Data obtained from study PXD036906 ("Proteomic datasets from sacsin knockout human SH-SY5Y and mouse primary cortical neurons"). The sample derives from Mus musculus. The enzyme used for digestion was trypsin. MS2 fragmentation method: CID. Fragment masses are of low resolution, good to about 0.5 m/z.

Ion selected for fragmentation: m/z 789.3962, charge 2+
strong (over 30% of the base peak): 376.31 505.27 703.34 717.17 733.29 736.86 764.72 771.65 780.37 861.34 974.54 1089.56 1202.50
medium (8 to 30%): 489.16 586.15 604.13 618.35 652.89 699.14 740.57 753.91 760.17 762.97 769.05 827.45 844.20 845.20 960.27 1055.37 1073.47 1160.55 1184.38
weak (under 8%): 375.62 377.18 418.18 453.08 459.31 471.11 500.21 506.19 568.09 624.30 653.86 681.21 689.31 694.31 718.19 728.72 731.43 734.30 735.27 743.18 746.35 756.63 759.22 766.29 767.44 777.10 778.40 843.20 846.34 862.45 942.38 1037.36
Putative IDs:
1. GDTGSADIQDLEK(tmt) - near certain, 99%
Elemental formula: C62[13C]4H109N16[15N]O27 | Explained intensity: 69% | Backbone bonds with an ion: 11 of 12 | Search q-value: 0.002 | Source protein: Signal recognition particle receptor subunit beta (Srprb, P47758) | Location: 251-263 | Organism: Mus musculus | Observed mass: 1576.778 Da
Ion assignments: 376.31: y1+ | 505.27: y2+ | 618.35: y3+ | 733.29: y4+ | 861.34: y5+ | 974.54: y6+ | 1089.56: y7+ | 1160.55: y8+ | 624.30: y9++ | 652.89: y10++ | 703.34: y11++ | 418.18: b5+ | 489.16: b6+ | 604.13: b7+ | 717.17: b8+ | 845.20: b9+ | 960.27: b10+ | 1073.47: b11+ | 1202.50: b12+ | 471.11: b6-H2O+ | 586.15: b7-H2O+ | 699.14: b8-H2O+ | 827.45: b9-H2O+ | 942.38: b10-H2O+ | 1055.37: b11-H2O+ | 1184.38: b12-H2O+ | 689.31: a8+ | 780.37: p-H2O++ | 377.18: y1+ M+1 | 506.19: y2+ M+1 | 718.19: b8+ M+1 | 734.30: y4+ M+1 | 846.34: b9+ M+1 | 862.45: y5+ M+1